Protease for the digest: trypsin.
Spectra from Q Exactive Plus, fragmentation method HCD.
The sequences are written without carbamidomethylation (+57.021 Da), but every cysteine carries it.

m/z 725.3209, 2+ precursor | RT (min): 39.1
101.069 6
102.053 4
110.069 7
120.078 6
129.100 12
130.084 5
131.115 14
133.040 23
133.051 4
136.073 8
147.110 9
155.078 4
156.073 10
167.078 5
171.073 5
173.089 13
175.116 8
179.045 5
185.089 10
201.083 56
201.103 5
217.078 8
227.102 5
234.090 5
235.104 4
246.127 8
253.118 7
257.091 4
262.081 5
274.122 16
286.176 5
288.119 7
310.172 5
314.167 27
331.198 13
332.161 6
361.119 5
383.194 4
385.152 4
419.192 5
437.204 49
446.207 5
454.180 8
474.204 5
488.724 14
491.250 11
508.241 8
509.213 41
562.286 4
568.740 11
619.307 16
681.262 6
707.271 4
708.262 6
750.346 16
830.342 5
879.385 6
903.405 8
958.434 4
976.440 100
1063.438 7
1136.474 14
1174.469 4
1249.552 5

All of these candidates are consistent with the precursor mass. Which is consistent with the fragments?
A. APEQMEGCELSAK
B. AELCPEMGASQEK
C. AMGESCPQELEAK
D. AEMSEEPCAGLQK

AELCPEMGASQEK, labeled B. Totals of matched b and y ions: 0 for A, 14 for B, 0 for C and 2 for D.

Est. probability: 0.99
Peak labels: {"y9": 976.440, "b2": 201.083, "b3": 314.167, "y7": 750.346, "y6": 619.307, "int. LC": 274.122, "y9++": 488.724, "y10": 1136.474, "a2": 173.089, "y10++": 568.740, "y4": 491.250, "int. LC-CO": 246.127, "y8": 879.385, "int. PE": 227.102, "y11": 1249.552, "a3": 286.176, "a4": 446.207, "b4": 474.204, "y9-H2O": 958.434, "y5": 562.286, "b11": 1174.469}